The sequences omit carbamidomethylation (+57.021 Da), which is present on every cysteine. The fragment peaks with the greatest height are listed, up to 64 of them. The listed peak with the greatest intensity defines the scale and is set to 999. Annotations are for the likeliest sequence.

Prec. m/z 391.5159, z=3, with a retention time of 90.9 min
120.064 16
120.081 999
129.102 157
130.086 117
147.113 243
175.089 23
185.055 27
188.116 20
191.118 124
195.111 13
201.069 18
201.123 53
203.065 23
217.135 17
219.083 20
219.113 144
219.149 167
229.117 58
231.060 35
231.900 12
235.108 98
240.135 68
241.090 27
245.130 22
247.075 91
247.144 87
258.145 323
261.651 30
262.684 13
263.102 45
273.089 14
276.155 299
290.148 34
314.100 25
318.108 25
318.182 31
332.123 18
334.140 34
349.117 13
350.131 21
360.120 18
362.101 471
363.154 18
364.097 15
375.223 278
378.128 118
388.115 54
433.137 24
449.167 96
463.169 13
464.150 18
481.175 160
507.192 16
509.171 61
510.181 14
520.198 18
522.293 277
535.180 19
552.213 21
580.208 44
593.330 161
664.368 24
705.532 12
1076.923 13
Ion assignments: 147.113 is y1 +K, 276.155 is y2 +E, 375.223 is y3 +V, 188.116 is y3²⁺, 522.293 is y4 +F, 261.651 is y4²⁺, 593.330 is y5 +A, 664.368 is y6 +A, 247.075 is b2 +MD, 362.101 is b3 +D, 509.171 is b4 +F, 580.208 is b5 +A, 129.102 is y1-H2O, 130.086 is y1-NH3, 258.145 is y2-H2O, 219.083 is a2, 481.175 is a4, 552.213 is a5, 191.118 is int FA-CO, 201.123 is int VE-CO, 203.065 is int DD-CO, 219.113 is int FA, 219.149 is int FV-CO, 229.117 is int VE, 231.060 is int DD, 235.108 is int DF-CO, 247.144 is int FV, 263.102 is int DF, 290.148 is int FAA, 318.182 is int AFV, 334.140 is int DFA, 378.128 is int DDF, 449.167 is int DDFA, 120.081 is F immonium
Peptide: MDDFAAFVEK, probability 0.99
Molecular formula: C53H77N11O17S
Calculated mass: 1171.5220 Da
Error: +3.3 ppm
Bonds covered: 8 of 9
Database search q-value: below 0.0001
Measured neutral mass: 1171.526 Da

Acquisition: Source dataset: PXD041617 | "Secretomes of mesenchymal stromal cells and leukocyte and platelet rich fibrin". Sample species: Homo sapiens. Proteins were cut into peptides with trypsin. The spectra come from LTQ Orbitrap Elite, and fragmentation was by HCD.